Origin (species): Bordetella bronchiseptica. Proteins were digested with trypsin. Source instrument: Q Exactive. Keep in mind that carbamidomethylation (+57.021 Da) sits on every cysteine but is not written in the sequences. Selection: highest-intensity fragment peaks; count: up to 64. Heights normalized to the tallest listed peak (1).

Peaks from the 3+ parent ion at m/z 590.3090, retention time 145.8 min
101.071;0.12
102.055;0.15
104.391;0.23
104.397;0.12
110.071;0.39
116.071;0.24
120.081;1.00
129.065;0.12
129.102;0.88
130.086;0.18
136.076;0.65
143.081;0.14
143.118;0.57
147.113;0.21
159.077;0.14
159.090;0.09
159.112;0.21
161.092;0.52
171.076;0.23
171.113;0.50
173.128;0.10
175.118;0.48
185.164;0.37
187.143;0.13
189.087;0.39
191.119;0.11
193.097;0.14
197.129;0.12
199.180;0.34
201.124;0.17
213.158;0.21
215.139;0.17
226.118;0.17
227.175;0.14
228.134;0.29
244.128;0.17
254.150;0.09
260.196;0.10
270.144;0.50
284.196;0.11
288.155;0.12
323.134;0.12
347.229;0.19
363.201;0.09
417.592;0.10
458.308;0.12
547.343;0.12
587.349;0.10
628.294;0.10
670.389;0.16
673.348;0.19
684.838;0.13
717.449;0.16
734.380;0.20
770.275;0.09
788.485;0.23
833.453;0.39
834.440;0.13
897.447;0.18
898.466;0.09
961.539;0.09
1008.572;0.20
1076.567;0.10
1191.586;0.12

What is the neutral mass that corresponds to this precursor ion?
The calculation (m/z − 1.00728) × 3 returns 1767.905 Da.

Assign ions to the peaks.
y1 +R 175.118; y4 +LAV 458.308; y5 +E 587.349; y6 +M[+15.9949] 734.380; y7 +Y 897.447; y10²⁺ +DDK 628.294; y11²⁺ +I 684.838; y14²⁺ +SVI 834.440; b2 +TS 189.087; b3 +V 288.155; y6-CH4SO 670.389; y7-CH4SO 833.453; y8-CH4SO 961.539; y9-CH4SO 1076.567; b2-H2O 171.076; b3-H2O 270.144; a2 161.092; internal LAV 284.196; immonium E 102.055; immonium Y 136.076

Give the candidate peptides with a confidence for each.
TSVIIDDKYM[+15.9949]ELAVR
Match confidence: 0.99